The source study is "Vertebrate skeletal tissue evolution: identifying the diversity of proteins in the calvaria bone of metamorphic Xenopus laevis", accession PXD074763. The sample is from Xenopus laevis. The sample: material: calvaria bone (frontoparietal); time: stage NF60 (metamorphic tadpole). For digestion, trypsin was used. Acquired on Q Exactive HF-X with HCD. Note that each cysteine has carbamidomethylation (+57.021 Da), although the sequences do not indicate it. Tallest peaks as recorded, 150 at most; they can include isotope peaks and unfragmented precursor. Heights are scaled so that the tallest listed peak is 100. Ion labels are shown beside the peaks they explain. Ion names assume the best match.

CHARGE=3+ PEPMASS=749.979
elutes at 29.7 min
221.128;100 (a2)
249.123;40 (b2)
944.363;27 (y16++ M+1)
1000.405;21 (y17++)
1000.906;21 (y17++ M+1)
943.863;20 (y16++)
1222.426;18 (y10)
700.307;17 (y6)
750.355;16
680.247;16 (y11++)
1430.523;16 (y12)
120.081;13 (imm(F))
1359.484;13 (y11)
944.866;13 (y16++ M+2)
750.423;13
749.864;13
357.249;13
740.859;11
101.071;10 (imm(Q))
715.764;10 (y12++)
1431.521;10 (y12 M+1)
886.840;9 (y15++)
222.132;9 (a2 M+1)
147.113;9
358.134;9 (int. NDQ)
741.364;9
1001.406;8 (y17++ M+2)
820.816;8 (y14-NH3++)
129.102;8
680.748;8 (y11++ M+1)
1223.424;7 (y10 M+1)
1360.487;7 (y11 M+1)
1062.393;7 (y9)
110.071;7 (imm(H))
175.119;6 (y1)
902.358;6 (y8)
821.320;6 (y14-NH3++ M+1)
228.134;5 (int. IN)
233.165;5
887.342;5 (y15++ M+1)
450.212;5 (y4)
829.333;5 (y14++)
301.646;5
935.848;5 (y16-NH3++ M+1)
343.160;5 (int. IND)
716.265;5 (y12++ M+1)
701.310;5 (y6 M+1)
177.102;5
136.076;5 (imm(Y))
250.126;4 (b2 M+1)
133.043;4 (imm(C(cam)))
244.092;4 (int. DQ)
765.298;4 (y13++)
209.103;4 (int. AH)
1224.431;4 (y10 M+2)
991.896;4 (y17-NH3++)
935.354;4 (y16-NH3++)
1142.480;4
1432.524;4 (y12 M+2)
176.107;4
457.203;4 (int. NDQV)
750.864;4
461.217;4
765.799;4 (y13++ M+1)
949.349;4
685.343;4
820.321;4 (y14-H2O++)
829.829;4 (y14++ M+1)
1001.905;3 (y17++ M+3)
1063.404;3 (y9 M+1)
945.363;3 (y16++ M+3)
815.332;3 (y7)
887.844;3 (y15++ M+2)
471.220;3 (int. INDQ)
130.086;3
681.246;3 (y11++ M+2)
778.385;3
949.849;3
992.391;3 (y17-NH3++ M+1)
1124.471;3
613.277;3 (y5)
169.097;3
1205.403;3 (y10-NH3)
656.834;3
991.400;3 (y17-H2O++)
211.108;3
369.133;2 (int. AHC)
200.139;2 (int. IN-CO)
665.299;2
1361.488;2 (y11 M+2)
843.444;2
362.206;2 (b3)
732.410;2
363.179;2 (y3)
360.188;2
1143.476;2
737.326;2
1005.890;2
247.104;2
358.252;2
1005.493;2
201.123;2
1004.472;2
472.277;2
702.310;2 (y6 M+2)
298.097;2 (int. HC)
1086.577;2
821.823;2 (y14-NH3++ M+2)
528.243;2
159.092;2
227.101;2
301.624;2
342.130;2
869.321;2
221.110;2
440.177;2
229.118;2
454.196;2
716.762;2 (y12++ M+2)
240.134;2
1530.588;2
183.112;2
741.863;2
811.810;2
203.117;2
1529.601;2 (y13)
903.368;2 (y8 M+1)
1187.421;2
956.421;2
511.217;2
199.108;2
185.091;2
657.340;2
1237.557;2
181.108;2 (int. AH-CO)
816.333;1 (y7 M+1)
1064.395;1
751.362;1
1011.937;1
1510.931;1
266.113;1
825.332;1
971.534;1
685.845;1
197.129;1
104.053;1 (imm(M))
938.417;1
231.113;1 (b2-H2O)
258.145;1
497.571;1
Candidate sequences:
1. TFINDQVAHCCSDSYSGMR - 0.99
PTMs: only the fixed ones
Theoretical neutral mass: 2246.9143 Da
Bond coverage: 16 of 18
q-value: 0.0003
Precursor neutral mass: 2246.915 Da
Residues whose order the peaks leave open: T1-F2, G17-M18